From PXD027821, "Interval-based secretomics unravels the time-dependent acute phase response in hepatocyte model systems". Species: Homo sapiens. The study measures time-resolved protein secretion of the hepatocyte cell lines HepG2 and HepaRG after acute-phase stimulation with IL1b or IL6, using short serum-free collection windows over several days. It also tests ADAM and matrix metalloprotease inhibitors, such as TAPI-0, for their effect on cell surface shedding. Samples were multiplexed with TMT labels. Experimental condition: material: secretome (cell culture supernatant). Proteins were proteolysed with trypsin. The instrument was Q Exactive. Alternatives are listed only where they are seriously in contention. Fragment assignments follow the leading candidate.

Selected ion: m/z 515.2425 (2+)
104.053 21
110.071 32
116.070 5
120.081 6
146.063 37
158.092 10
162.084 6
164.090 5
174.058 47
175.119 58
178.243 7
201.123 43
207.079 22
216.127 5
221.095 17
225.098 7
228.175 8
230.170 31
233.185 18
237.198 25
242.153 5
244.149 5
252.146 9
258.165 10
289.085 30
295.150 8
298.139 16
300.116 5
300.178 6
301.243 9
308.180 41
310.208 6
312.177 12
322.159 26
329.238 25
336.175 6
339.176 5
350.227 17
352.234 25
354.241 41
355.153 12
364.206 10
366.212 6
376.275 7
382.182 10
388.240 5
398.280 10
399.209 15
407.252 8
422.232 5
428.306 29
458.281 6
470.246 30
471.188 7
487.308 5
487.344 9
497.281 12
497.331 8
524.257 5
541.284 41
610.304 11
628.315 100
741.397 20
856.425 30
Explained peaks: 175.119 -> y1, 312.177 -> y2, 399.209 -> y3, 470.246 -> y4, 541.284 -> y5, 628.315 -> y6, 741.397 -> y7, 856.425 -> y8, 174.058 -> b1, 289.085 -> b2, 158.092 -> y1-NH3, 295.150 -> y2-NH3, 382.182 -> y3-NH3, 524.257 -> y5-NH3, 610.304 -> y6-H2O, 471.188 -> b4-H2O, 146.063 -> a1, 201.123 -> internal LS, 225.098 -> internal SH, 104.053 -> imm. M, 110.071 -> imm. H
Proposed sequence: [+42.0106]-MDLSAASHR - 99%
Chemical formula: C41H68N14O15S | Calculated mass: 1028.4709 Da | Bond coverage: 8 of 8 | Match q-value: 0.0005 | Source protein: Aldo-keto reductase family 1 member D1 (AKR1D1, P51857) | Position in protein: 1-9 | Precursor neutral mass: 1028.470 Da